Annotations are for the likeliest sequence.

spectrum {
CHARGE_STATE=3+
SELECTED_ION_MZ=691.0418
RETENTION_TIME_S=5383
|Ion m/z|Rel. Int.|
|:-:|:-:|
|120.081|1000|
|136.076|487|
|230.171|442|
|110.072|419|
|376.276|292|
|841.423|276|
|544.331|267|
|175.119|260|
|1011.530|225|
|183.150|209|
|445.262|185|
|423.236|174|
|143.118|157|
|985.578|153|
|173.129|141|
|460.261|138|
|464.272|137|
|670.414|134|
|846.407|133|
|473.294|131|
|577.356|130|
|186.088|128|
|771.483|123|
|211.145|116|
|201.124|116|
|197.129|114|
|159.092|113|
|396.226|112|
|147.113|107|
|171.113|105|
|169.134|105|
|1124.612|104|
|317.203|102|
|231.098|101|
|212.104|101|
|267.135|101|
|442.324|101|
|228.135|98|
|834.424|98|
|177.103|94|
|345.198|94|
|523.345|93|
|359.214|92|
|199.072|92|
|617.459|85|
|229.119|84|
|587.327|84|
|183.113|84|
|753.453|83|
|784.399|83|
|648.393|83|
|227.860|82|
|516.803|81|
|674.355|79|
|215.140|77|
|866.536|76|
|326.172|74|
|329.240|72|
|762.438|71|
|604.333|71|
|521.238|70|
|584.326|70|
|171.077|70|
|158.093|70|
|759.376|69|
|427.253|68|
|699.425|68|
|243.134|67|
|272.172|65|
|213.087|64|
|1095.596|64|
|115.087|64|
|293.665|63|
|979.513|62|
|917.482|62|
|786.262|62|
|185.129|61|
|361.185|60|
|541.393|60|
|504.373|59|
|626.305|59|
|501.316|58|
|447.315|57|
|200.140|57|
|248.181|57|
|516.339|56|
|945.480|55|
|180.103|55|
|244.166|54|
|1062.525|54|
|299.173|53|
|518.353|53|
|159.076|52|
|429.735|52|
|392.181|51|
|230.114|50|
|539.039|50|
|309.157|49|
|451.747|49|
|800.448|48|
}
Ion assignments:
* 175.119 = y_1 +R
* 423.236 = y_3 +TF
* 784.399 = y_6 +FVD
* 841.423 = y_7 +G
* 1011.530 = y_9 +GL
* 1124.612 = y_10 +L
* 473.294 = b_2 +DK(tmt)
* 604.333 = b_3 +M
* 834.424 = b_5 +TE
* 158.093 = y_1-NH3
* 521.238 = y_4-NH3
* 293.665 = b_3-H2O(2+)
* 228.135 = internal GLG
* 120.081 = F immonium
* 230.171 = tag ion
Possible peptides:
  DK(tmt)MTELLGLGFVDTFR (99%)
Modified residues: a TMT 6/10/11-plex tag on K2 | Chemical formula: C91[13C]4H152N21[15N]O27S | Calculated monoisotopic mass: 2070.1023 Da | Precursor error: +0.6 ppm | Explained intensity: 27% | Bonds covered: 9 of 15 | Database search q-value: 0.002 | Organism: Drosophila melanogaster | Order not shown by the fragments: D1-K2, T4-E5, G8-L9, F11-D13, T14-F15

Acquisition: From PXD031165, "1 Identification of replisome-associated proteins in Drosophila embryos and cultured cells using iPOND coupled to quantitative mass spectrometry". Source species: Drosophila melanogaster. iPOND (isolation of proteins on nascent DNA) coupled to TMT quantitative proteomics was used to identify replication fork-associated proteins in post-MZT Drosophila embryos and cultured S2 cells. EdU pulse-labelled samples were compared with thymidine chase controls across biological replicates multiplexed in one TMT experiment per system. The sample: extract: iPOND streptavidin pull-down of EdU-labelled nascent chromatin; multiplexed conditions: EdU pulse and thymidine chase replicates. Cleavage enzyme: trypsin. The method of fragmentation was HCD.